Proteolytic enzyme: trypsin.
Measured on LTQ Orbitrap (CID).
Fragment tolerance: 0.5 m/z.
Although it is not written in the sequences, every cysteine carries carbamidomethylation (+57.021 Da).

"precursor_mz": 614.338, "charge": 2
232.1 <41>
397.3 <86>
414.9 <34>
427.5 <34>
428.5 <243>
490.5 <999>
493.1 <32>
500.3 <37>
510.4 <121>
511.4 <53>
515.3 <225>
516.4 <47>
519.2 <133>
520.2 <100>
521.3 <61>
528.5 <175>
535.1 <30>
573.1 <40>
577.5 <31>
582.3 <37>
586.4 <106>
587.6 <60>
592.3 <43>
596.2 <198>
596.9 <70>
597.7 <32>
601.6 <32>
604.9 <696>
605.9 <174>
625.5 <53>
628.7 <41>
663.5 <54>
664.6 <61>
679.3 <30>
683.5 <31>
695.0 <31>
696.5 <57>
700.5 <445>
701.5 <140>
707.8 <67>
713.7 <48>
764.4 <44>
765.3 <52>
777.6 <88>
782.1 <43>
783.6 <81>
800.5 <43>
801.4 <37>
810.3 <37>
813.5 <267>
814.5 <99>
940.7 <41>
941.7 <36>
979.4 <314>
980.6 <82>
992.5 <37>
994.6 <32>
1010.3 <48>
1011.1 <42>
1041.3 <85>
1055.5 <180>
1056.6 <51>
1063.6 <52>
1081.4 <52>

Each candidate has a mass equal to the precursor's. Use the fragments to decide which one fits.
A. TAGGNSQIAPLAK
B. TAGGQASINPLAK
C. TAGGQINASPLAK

Answer: C
Matched b and y ions per candidate: 8 for A, 11 for B and 14 for C.

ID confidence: 99%
Annotation: y4 428.5 | y5 515.3 | y6 586.4 | y7 700.5 | y8 813.5 | y11 1055.5 | b9 800.5 | b5-H2O 397.3 | b6-H2O 510.4 | b8-NH3 696.5 | b11-H2O 992.5 | b12-H2O 1063.6 | y11^2+ or b6 528.5 | parent-H2O^2+ 604.9 | y5 isotope 516.4 | y7 isotope 701.5 | y8 isotope 814.5 | y11 isotope 1056.6